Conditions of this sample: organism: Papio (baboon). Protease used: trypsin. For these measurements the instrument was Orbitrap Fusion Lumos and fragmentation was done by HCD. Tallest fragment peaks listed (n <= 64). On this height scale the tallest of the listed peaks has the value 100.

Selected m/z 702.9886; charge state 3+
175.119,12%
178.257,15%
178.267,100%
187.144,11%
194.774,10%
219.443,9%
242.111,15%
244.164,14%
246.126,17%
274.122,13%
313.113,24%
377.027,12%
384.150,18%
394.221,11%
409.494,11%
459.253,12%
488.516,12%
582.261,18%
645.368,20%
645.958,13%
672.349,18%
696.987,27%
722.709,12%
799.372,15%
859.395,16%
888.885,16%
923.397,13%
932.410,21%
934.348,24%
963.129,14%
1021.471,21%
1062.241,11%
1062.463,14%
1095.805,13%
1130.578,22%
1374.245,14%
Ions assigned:
| m/z | ion |
|---|---|
| 244.164 | y2 +PK |
| 672.349 | y6 |
| 1062.463 | y9 +C[Carbamidomethyl]E[Methyl]S |
| 582.261 | y10^2 +T |
| 799.372 | y14^2 |
| 888.885 | b16^2 |
| 932.410 | b17^2 +S |
| 859.395 | y15-NH3^2 |
| 923.397 | b17-H2O^2 |
| 696.987 | precursor-H2O^3 |
Peptide: ATAEHTVSFTC[Carbamidomethyl]E[Methyl]SHGFSPK
Confidence: possible
Neutral mass: 2105.944 Da